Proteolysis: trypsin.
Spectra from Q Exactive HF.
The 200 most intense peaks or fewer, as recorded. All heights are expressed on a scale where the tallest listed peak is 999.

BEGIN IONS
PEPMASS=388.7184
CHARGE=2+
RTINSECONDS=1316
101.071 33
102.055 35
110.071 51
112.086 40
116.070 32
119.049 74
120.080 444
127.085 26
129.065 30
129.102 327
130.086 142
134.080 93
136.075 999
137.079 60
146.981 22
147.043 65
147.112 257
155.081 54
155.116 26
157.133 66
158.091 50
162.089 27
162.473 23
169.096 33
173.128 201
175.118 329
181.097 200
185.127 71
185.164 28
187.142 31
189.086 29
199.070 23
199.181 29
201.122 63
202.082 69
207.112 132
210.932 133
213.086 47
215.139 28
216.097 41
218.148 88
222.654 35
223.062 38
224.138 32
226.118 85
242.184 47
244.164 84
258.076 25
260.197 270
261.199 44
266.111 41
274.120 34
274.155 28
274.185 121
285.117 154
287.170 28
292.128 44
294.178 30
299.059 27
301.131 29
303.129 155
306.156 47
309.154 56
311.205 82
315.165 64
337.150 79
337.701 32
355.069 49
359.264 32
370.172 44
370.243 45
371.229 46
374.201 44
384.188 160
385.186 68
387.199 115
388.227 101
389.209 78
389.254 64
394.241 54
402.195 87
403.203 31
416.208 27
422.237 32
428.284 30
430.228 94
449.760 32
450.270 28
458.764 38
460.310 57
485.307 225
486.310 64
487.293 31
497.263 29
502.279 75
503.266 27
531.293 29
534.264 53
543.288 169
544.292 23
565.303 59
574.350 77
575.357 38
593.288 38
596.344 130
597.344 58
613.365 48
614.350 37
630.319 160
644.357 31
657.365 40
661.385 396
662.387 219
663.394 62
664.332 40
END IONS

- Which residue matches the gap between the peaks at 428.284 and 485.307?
  That is a gap of 57.023, so it matches glycine (G) (residue mass 57.021).

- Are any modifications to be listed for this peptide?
  No, none.

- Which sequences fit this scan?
  YQGPALK
Confidence: 90%
Also possible: none

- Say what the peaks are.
  imm Q at 101.07 | y1-H2O at 129.10 | y1-NH3 at 130.09 | imm Y at 136.08 | imm Y isotope at 137.08 | y1 at 147.11 | internal GPA at 226.12 | y2-H2O at 242.18 | y2 at 260.20 | y2 isotope at 261.20 | b2-H2O at 274.12 | b2 at 292.13 | y4 at 428.28 | y5 at 485.31 | y5 isotope at 486.31 | y6-NH3 at 596.34 | y6-NH3 isotope at 597.34 | y6 at 613.37 | b6 at 630.32
Looks chimeric with: ISNTVLK, 2+, precursor 387.74. Ions: b2 at 201.12 | b3 at 315.17 | y3 at 359.26 | y4 at 460.31 | y5 at 574.35 | y6 at 661.39